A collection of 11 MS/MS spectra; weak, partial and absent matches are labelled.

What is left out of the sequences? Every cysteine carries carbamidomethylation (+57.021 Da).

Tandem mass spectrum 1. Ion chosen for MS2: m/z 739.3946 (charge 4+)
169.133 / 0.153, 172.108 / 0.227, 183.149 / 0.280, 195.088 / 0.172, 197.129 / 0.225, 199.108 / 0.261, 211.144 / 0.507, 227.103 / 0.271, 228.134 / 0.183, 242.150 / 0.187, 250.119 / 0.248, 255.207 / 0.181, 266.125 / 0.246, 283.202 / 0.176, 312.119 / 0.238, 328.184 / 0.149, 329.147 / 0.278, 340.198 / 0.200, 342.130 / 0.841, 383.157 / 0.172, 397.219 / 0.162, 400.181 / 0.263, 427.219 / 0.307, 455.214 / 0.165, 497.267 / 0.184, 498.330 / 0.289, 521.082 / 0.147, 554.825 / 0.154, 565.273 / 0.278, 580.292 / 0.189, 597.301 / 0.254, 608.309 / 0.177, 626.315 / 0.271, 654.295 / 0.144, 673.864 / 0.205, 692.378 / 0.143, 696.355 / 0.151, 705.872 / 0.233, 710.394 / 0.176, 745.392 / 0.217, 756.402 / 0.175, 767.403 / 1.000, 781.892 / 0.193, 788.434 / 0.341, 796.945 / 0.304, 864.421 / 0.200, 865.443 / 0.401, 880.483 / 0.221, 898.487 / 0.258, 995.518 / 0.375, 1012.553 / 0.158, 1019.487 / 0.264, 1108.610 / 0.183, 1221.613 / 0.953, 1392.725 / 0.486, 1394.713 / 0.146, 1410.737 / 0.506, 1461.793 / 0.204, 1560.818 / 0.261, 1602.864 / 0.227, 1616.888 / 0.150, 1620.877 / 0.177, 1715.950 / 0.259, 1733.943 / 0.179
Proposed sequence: QAEAISRPKGESGVPILPEDIGIEAGHAL
ID confidence: very likely, 90%
Monoisotopic mass: 2953.5509 Da
Share of listed intensity explained: 59%
Precursor neutral mass: 2953.549 Da
Order taken from the database: Q1-E3, I5-R7, P8-V14, P15-I16, P18-E19, G22-I23, E24-A25, H27-L29
Identified fragments:
VP-CO internal: 169.133
a2: 172.108
PI-CO internal: 183.149
GH internal: 195.088
VP internal: 197.129
PE-CO internal: 199.108
PI internal: 211.144
PE internal: 227.103
AGH internal: 266.125
b3-NH3: 312.119
b3: 329.147
y3: 340.198
PED internal: 342.130
b4-NH3: 383.157
y4: 397.219
b4: 400.181
LPED internal: 455.214
y6: 597.301
y7-H2O: 692.378
b14++: 705.872
b15-H2O++: 745.392
b7: 756.402
y8: 767.403
y9: 880.483
y10: 995.518
y12: 1221.613
b14-H2O: 1392.725
b14: 1410.737
b16-H2O: 1602.864
b16: 1620.877
b17-H2O: 1715.950
b17: 1733.943

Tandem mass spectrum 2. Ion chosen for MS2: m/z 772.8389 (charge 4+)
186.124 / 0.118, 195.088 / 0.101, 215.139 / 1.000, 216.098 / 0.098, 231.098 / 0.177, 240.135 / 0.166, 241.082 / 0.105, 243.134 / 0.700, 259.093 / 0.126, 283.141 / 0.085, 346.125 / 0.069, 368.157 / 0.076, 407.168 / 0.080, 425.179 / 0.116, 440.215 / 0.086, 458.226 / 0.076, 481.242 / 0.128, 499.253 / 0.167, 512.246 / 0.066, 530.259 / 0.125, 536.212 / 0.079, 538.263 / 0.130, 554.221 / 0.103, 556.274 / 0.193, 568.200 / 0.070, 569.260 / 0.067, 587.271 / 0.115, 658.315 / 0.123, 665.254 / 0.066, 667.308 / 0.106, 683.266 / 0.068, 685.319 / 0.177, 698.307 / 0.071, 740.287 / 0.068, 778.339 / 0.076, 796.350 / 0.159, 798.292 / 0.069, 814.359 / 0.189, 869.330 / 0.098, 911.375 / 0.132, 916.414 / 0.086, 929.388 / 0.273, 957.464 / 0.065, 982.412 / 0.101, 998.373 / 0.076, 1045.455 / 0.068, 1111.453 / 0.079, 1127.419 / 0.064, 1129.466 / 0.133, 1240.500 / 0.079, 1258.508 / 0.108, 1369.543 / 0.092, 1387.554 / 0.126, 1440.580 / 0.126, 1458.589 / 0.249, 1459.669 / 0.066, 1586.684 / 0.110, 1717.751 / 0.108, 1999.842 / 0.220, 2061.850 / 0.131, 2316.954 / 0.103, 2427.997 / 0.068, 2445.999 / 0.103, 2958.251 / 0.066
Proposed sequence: LETNGKEGAGASEEEKAEEEADEEGHTEL
ID confidence: near certain, 99%
Monoisotopic mass: 3087.3276 Da
Share of listed intensity explained: 72%
Precursor neutral mass: 3087.326 Da
Order taken from the database: L1-E2, T3-N4, G5-K6, G8-G10, A11-E15, E20-A21, H26-L29
Identified fragments:
GK internal: 186.124
GH internal: 195.088
a2: 215.139
TN internal: 216.098
ET internal: 231.098
EE-H2O internal: 241.082
b2: 243.134
EE internal: 259.093
SEE internal: 346.125
HTE internal: 368.157
EGHT internal: 425.179
b4-H2O: 440.215
b4: 458.226
y4-H2O: 481.242
y4: 499.253
y5-H2O: 538.263
y5: 556.274
y6-H2O: 667.308
y6: 685.319
y7-H2O: 796.350
y7: 814.359
y8-H2O: 911.375
y8: 929.388
b10: 957.464
y9-H2O: 982.412
y10-H2O: 1111.453
y10: 1129.466
y11-H2O: 1240.500
y11: 1258.508
y12-H2O: 1369.543
y12: 1387.554
y13-H2O: 1440.580
y13: 1458.589
y14: 1586.684
y22: 2316.954
y23-H2O: 2427.997
y23: 2445.999
y28-NH3: 2958.251

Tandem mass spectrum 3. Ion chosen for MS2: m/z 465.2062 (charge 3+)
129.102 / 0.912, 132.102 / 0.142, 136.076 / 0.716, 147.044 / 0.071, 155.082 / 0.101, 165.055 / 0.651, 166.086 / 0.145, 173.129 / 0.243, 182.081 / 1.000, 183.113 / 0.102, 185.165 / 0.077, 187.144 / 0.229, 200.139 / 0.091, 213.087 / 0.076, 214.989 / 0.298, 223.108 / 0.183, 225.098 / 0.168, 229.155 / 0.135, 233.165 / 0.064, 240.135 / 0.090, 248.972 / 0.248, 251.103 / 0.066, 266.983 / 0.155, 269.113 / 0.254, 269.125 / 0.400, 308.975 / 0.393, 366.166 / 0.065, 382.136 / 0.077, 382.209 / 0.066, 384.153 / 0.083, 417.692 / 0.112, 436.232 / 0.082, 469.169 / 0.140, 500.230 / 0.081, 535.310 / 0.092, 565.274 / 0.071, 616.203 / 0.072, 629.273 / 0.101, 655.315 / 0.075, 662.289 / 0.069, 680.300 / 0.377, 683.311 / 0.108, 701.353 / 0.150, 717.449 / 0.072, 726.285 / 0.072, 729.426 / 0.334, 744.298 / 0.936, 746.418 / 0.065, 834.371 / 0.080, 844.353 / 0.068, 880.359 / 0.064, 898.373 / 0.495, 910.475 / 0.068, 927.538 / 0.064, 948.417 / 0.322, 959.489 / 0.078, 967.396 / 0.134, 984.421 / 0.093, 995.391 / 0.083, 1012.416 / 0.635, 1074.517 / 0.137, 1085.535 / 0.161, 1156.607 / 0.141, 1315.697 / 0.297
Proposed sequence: KM[Oxidation]SHEDPGNISY
ID confidence: near certain, 99%
Monoisotopic mass: 1392.5980 Da
Share of listed intensity explained: 48%
Precursor neutral mass: 1392.597 Da
Order taken from the database: K1-H4, P7-G8
Identified fragments:
imm Y: 136.076
y1: 182.081
y2-H2O: 251.103
y2: 269.113
PGN internal: 269.125
HED internal: 382.136
PGNI internal: 382.209
DPGN internal: 384.153
b4-CH4SO: 436.232
SHED internal: 469.169
b4: 500.230
b5-CH4SO: 565.274
b5: 629.273
b6-CH4SO: 680.300
b6-H2O: 726.285
b6: 744.298
b8-CH4SO: 834.371
b8-H2O: 880.359
b8: 898.373
b9-CH4SO: 948.417
a9: 984.421
b9-NH3: 995.391
b9: 1012.416

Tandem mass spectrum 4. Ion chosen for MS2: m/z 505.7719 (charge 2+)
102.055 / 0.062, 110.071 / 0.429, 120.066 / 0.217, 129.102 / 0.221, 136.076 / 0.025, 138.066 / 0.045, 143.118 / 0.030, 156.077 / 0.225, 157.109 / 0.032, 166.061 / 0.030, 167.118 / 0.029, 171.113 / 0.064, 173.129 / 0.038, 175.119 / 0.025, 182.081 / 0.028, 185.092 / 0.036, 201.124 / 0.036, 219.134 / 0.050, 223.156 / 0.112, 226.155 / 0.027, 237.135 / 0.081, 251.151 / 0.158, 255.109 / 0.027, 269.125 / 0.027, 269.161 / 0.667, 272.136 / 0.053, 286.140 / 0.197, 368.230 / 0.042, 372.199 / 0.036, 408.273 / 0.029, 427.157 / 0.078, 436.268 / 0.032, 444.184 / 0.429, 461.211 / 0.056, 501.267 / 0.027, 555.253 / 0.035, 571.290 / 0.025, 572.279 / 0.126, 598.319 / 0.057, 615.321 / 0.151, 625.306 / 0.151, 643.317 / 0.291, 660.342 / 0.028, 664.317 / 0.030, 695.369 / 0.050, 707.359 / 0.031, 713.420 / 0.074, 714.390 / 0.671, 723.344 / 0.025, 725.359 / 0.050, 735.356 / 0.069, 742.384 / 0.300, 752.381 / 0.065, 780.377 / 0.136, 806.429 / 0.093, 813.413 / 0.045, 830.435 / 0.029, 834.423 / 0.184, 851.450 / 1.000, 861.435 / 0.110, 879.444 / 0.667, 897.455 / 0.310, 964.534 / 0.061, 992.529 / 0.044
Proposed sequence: RDGDKAVHL
ID confidence: near certain, 99%
Monoisotopic mass: 1009.5305 Da
Share of listed intensity explained: 66%
Precursor neutral mass: 1009.529 Da
Order taken from the database: R1-D2, G3-D4
Identified fragments:
imm H: 110.071
AV-CO internal: 143.118
AV internal: 171.113
VH internal: 237.135
y2-H2O: 251.151
b2-NH3: 255.109
y2: 269.161
b2: 272.136
y3: 368.230
b4-NH3: 427.157
KAVH internal: 436.268
b4: 444.184
b5-NH3: 555.253
b5: 572.279
a6: 615.321
b6-H2O: 625.306
b6: 643.317
a7: 714.390
b7-NH3: 725.359
b7: 742.384
a8: 851.450
b8-H2O: 861.435
b8: 879.444

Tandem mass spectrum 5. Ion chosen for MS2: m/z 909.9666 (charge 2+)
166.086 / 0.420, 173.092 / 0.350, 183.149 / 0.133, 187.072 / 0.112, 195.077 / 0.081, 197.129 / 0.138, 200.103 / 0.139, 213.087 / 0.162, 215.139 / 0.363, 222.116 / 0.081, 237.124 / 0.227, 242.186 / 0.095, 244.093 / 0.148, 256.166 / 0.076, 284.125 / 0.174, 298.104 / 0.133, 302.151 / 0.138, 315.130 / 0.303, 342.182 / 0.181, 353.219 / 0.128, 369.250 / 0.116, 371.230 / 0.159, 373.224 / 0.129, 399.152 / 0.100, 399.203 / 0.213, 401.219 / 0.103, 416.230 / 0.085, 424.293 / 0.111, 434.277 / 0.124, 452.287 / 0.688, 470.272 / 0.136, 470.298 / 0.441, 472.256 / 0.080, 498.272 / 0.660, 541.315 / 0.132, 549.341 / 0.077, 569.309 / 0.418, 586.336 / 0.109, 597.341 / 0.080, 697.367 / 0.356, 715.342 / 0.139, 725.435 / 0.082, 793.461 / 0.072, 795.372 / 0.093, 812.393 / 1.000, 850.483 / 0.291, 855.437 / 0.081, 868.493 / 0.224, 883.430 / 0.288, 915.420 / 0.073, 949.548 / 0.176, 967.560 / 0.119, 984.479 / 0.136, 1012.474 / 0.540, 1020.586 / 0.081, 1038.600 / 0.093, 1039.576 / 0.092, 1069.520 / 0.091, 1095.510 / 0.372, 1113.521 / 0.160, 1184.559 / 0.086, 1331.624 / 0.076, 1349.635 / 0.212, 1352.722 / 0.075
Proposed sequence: EIKVPPFGVAQDAETAF
ID confidence: near certain, 99%
Monoisotopic mass: 1817.9200 Da
Share of listed intensity explained: 48%
Precursor neutral mass: 1817.919 Da
Order taken from the database: E1-K3, P5-G8, Q11-A13, E14-T15
Identified fragments:
y1: 166.086
a2: 215.139
y2: 237.124
PFG internal: 302.151
AQD internal: 315.130
PPF internal: 342.182
b3-H2O: 353.219
b3: 371.230
PPFG internal: 399.203
PFGV internal: 401.219
b4-H2O: 452.287
b4: 470.298
PFGVA internal: 472.256
PPFGV internal: 498.272
b5-H2O: 549.341
PPFGVA internal: 569.309
b7-H2O: 793.461
b8-H2O: 850.483
b8: 868.493
b9-H2O: 949.548
b9: 967.560
b10-H2O: 1020.586
b10: 1038.600
y13-H2O: 1331.624
y13: 1349.635
b13: 1352.722

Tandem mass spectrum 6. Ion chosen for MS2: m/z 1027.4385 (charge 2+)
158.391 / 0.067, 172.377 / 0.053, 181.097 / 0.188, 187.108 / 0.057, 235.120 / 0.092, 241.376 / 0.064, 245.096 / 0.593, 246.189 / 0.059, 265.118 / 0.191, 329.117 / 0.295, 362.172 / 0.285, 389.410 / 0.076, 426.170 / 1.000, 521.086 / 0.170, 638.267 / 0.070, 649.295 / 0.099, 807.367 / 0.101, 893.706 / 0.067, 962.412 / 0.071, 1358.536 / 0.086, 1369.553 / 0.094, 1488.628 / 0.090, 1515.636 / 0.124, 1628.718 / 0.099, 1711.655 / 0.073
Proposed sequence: ASPHEDGLTTEDDFLPM[Oxidation]Y
ID confidence: toss-up, 60%
Precursor neutral mass: 2052.862 Da
Identified fragments:
y2-CH4SO: 265.118
y2: 329.117
y3-CH4SO: 362.172
y3: 426.170
PHEDGL internal: 649.295
b8: 807.367
b14: 1515.636
b15: 1628.718

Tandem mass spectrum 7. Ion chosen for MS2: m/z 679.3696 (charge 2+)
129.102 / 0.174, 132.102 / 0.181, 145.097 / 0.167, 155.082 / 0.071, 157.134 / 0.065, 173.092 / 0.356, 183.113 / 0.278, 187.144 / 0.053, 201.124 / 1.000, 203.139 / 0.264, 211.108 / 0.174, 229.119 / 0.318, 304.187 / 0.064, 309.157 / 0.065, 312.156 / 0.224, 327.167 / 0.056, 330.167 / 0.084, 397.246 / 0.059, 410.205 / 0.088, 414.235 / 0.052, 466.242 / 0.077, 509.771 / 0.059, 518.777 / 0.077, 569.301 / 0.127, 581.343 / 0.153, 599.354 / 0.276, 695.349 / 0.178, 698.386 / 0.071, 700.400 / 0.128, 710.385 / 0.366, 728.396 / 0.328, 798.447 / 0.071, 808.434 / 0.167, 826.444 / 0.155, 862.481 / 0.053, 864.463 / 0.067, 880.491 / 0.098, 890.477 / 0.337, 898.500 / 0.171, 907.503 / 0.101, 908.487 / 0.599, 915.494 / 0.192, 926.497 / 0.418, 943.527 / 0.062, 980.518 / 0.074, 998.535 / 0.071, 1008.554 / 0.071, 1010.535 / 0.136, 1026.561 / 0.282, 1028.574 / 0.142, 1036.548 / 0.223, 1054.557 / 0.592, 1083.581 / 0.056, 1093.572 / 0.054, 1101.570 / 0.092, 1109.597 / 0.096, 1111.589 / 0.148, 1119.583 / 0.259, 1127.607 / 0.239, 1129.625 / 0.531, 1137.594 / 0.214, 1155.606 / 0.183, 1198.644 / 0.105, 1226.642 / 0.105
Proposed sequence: EVTLREPTQTAL
ID confidence: near certain, 99%
Monoisotopic mass: 1356.7249 Da
Share of listed intensity explained: 72%
Precursor neutral mass: 1356.725 Da
Order taken from the database: E1-V2, P7-T8
Identified fragments:
y1: 132.102
TA-CO internal: 145.097
TA-H2O internal: 155.082
TA internal: 173.092
a2: 201.124
y2: 203.139
b2-H2O: 211.108
b2: 229.119
y3: 304.187
PTQ-H2O internal: 309.157
b3-H2O: 312.156
PTQ internal: 327.167
b3: 330.167
y4-H2O: 414.235
b9-H2O++: 518.777
b10-H2O++: 569.301
b5-H2O: 581.343
b5: 599.354
a6: 700.400
b6-H2O: 710.385
b6: 728.396
a8: 898.500
b8-H2O: 908.487
y8: 915.494
b8: 926.497
a9: 1026.561
y9: 1028.574
b9-H2O: 1036.548
b9: 1054.557
a10: 1127.607
y10: 1129.625
b10-H2O: 1137.594
b10: 1155.606
a11: 1198.644
b11: 1226.642

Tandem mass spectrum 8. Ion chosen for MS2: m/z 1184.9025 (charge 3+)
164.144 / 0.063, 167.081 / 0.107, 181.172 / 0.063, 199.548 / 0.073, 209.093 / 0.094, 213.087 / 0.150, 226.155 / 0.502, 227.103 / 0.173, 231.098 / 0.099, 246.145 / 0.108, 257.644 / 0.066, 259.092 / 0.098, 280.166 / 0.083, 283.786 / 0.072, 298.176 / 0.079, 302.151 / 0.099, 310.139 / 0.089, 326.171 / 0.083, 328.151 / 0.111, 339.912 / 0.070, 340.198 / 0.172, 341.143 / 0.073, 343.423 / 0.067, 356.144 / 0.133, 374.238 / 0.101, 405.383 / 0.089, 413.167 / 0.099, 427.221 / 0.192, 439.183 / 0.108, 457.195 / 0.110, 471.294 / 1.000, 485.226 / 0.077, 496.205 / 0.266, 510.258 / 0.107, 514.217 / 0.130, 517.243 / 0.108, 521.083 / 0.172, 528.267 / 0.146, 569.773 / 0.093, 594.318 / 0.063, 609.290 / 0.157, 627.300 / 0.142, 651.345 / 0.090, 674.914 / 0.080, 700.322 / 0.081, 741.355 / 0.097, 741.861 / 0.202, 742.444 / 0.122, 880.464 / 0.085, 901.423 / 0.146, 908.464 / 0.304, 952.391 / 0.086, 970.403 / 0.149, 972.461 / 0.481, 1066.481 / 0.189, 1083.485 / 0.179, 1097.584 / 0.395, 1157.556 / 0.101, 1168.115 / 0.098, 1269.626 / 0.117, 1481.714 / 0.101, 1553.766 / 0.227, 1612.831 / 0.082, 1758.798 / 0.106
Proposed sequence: KSGPM[Oxidation]PTWAPSLETIEEEPETEPEEGTIPKNL
ID confidence: very likely, 90%
Monoisotopic mass: 3551.6865 Da
Share of listed intensity explained: 53%
Precursor neutral mass: 3551.686 Da
Order taken from the database: K1-M5, P6-W8, P10-L12, E13-E18, P19-E22, P23-E25, G26-I28, N31-L32
Identified fragments:
y2: 246.145
PSL-H2O internal: 280.166
PSL internal: 298.176
PET-H2O internal: 310.139
PET internal: 328.151
PKN internal: 340.198
EEP internal: 356.144
y3: 374.238
PEEG internal: 413.167
PSLE internal: 427.221
EPET internal: 457.195
y4: 471.294
PEEGT internal: 514.217
b5: 517.243
PSLET internal: 528.267
b11-H2O++: 569.773
PEEGTI internal: 627.300
b7-CH4SO: 651.345
b14-H2O++: 741.355
y7: 742.444
b8: 901.423
b9-CH4SO: 908.464
b9: 972.461
y10: 1097.584
b12: 1269.626
b14-H2O: 1481.714
y14: 1553.766

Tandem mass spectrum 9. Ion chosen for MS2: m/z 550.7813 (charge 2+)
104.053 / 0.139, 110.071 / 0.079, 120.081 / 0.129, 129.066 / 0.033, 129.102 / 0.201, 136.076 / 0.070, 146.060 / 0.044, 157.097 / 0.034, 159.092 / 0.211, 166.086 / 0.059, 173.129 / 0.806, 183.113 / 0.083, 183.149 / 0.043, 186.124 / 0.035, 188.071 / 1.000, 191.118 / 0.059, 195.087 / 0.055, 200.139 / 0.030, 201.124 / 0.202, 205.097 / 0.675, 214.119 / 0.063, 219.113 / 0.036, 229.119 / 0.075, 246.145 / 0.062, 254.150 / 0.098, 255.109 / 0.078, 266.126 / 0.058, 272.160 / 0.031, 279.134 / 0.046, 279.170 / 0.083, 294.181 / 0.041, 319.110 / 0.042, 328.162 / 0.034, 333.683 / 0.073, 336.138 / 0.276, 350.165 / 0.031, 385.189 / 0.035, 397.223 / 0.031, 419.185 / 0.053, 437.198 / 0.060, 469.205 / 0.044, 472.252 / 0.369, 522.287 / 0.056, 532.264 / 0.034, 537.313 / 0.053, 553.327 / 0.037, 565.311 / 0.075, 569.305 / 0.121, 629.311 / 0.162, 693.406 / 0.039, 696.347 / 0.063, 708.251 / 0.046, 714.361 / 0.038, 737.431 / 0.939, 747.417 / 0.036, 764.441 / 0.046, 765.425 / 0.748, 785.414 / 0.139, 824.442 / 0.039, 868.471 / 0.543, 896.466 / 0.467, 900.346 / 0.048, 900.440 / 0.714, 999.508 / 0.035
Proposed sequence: TVDRPPVMW
ID confidence: near certain, 99%
Monoisotopic mass: 1099.5485 Da
Share of listed intensity explained: 67%
Precursor neutral mass: 1099.548 Da
Order taken from the database: none
Identified fragments:
imm M: 104.053
imm W: 159.092
a2: 173.129
b2-H2O: 183.113
b2: 201.124
y1: 205.097
PPV internal: 294.181
b6++: 333.683
y2: 336.138
b4: 472.252
y4: 532.264
b5: 569.305
y5: 629.311
a7: 737.431
b7-H2O: 747.417
b7: 765.425
y6: 785.414
a8: 868.471
b8: 896.466
y7: 900.440
y8: 999.508

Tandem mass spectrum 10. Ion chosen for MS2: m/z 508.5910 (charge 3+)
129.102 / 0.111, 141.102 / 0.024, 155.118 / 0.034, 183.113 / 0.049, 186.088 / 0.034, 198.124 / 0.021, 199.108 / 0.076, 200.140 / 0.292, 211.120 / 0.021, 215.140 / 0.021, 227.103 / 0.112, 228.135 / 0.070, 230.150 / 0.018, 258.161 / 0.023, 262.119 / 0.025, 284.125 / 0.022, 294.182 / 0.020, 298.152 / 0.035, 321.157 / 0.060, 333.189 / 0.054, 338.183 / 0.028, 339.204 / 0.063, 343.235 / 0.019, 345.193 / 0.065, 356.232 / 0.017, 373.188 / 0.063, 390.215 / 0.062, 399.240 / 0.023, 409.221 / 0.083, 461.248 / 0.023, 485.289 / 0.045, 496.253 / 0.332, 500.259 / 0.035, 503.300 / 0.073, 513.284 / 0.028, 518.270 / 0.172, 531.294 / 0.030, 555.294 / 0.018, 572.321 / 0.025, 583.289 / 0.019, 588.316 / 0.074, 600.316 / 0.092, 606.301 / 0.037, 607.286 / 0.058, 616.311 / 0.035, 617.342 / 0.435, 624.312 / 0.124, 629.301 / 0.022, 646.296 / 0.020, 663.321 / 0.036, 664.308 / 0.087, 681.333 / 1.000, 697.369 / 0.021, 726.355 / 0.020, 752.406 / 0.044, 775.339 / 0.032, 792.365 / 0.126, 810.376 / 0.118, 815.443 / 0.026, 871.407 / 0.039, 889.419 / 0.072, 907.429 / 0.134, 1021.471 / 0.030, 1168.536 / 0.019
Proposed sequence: NIKFNPEGQSARY
ID confidence: near certain, 99%
Monoisotopic mass: 1522.7528 Da
Share of listed intensity explained: 75%
Precursor neutral mass: 1522.751 Da
Order taken from the database: N1-I2, R12-Y13
Identified fragments:
GQ internal: 186.088
PE-CO internal: 199.108
a2: 200.140
PE internal: 227.103
b2: 228.135
FN internal: 262.119
PEG internal: 284.125
y2-NH3: 321.157
y2: 338.183
b3-NH3: 339.204
b3: 356.232
KFN internal: 390.215
y3: 409.221
b4-H2O: 485.289
y4: 496.253
b4: 503.300
b5-NH3: 600.316
y5-H2O: 606.301
y5-NH3: 607.286
b5: 617.342
y5: 624.312
y6-H2O: 663.321
y6-NH3: 664.308
y6: 681.333
b6-NH3: 697.369
y7-H2O: 792.365
y7: 810.376
y8-H2O: 889.419
y8: 907.429
y9: 1021.471
y10: 1168.536

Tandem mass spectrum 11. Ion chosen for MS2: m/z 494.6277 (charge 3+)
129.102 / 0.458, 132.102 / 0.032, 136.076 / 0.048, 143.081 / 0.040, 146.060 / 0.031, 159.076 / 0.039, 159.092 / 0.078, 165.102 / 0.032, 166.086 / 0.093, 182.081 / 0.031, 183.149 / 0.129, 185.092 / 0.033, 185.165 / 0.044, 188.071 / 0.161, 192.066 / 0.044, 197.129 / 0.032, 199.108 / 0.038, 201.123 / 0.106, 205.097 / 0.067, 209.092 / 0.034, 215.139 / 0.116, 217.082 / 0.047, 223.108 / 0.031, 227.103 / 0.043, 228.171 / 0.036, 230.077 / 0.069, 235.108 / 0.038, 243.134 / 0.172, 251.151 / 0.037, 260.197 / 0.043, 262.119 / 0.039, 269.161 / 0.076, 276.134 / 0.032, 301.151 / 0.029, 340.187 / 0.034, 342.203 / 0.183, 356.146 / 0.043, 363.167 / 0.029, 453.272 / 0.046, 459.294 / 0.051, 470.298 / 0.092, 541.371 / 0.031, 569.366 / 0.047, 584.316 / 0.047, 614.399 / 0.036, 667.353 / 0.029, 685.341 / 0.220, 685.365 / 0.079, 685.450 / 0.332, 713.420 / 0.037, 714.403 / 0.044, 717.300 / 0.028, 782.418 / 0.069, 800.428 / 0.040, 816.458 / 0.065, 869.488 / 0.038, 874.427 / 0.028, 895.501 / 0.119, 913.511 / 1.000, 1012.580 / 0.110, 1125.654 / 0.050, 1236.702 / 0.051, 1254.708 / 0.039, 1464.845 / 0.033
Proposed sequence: KVELVPSDRKTPL
ID confidence: near certain, 98%
Monoisotopic mass: 1480.8613 Da
Share of listed intensity explained: 39%
Precursor neutral mass: 1480.861 Da
Order taken from the database: K1-V2, S7-D8, R9-P12
Identified fragments:
y1: 132.102
b2: 228.171
b3-NH3: 340.187
VEL internal: 342.203
b4-NH3: 453.272
b4: 470.298
a5: 541.371
b5: 569.366
PSDRK internal: 584.316
y5: 614.399
PSDRKT internal: 685.365
y7: 816.458
y8-H2O: 895.501
y8: 913.511
y9: 1012.580
y10: 1125.654
b11-NH3: 1236.702
y11: 1254.708

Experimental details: This one is from Caenorhabditis elegans. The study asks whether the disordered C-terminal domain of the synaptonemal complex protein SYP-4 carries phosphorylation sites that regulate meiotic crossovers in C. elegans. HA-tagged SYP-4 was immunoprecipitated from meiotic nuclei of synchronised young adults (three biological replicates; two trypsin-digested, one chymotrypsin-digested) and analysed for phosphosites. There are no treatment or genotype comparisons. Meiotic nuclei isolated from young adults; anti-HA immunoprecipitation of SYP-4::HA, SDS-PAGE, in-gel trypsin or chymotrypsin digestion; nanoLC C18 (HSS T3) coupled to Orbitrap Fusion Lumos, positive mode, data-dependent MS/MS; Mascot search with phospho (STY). Digestion enzyme: chymotrypsin.